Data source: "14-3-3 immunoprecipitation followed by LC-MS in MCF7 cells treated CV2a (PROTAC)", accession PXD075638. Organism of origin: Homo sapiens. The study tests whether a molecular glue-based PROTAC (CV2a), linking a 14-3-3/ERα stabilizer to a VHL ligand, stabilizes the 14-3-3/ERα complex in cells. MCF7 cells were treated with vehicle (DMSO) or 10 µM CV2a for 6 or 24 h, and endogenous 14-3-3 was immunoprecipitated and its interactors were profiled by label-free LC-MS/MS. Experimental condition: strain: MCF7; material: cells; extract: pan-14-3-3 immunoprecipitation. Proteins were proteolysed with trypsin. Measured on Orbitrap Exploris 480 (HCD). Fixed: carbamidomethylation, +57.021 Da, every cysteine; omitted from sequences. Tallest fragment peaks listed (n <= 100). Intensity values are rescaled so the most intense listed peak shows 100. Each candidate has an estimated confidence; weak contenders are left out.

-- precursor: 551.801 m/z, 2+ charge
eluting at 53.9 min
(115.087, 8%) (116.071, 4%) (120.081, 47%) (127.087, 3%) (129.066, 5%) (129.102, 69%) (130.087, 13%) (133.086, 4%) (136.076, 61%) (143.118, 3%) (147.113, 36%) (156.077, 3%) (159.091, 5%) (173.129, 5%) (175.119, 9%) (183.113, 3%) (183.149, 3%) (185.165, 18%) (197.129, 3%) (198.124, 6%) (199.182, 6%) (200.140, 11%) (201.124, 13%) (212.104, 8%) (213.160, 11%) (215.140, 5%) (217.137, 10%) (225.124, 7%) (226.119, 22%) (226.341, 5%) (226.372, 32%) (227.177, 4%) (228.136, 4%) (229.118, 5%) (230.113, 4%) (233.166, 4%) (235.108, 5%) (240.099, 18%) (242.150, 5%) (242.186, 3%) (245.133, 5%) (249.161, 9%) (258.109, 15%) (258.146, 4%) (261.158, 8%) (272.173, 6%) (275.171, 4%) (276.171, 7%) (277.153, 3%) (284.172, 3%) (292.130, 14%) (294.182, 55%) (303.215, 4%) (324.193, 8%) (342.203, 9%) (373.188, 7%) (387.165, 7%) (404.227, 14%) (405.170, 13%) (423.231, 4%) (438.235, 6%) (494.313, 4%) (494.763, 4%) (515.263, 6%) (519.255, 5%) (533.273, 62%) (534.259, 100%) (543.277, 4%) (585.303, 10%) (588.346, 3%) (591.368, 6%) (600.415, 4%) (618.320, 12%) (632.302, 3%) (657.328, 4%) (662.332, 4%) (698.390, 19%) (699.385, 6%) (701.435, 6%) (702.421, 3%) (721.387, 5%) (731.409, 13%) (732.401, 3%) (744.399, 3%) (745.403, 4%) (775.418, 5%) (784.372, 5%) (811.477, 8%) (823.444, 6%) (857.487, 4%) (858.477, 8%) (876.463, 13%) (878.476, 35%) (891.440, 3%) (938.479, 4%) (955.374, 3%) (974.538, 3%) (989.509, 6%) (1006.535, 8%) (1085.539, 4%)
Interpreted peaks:
147.11 y1
275.17 y2
438.24 y3
585.30 y4
698.39 y5
811.48 y6
974.54 y7
129.07 b2
292.13 b3
129.10 y1-18
130.09 y1-17
258.15 y2-17
938.48 b8-18
120.08 immonium F
136.08 immonium Y
Rank 1: GAYILFYQK [99%]
Molecular formula: C55H79N11O13
Source protein: Ubiquitin carboxyl-terminal hydrolase 43 (USP43, Q70EL4)
Organism: Homo sapiens
Precursor neutral mass: 1101.587 Da